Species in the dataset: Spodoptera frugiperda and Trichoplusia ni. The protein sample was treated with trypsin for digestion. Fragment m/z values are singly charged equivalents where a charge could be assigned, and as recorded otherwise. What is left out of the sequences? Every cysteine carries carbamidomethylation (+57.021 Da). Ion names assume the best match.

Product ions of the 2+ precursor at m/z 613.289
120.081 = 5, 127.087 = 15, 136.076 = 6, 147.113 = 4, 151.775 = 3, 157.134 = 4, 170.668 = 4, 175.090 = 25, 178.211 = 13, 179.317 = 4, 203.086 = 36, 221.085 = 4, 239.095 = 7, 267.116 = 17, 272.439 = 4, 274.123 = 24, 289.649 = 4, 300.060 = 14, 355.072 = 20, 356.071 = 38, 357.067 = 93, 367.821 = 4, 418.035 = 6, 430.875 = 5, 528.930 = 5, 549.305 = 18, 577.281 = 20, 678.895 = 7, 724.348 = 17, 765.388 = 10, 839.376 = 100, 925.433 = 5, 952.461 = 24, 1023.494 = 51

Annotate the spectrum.
ion	m/z
y5	577.281
y6 +F	724.348
y7 +N(+0.98)	839.376
y8 +L	952.461
y9 +A	1023.494
b2 +AM	203.086
b3 +A	274.123
a2	175.090
imm F	120.081

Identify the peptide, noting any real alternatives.
AMALN(+0.98)FAAMER
Probability: 99%